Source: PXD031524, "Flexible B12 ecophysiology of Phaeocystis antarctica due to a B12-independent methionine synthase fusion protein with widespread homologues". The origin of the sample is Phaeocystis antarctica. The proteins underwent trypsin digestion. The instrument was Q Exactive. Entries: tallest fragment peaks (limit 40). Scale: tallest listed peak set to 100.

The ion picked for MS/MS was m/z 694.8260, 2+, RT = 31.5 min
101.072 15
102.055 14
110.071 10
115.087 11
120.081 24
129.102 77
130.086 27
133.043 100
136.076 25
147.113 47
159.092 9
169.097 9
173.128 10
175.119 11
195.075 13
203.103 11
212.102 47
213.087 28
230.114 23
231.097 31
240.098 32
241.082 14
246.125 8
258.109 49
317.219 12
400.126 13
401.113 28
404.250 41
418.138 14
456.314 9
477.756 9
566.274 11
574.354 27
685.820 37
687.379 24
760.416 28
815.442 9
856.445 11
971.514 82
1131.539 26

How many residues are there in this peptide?
Peptide length = 13 residues.

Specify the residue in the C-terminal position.
K = lysine.

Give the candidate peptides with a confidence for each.
QEC(cam)PNGEGISGLK (99%)

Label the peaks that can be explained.
147.113 (y1), 317.219 (y3), 404.250 (y4), 574.354 (y6), 760.416 (y8), 971.514 (y10), 1131.539 (y11), 566.274 (y11++), 258.109 (b2), 418.138 (b3), 129.102 (y1-H2O), 130.086 (y1-NH3), 856.445 (y9-H2O), 240.098 (b2-H2O), 241.082 (b2-NH3), 400.126 (b3-H2O), 401.113 (b3-NH3), 101.072 (a1), 230.114 (a2), 685.820 (p-H2O++), 212.102 (PN internal), 102.055 (E immonium), 133.043 (C(cam) immonium)

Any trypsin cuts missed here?
No missed cleavages.

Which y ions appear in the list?
y1, y3, y4, y6, y8, y10 and y11.

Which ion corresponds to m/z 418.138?
Assignment for m/z 418.138: b3, i.e. the first 3 residues (QEC), charge 1+.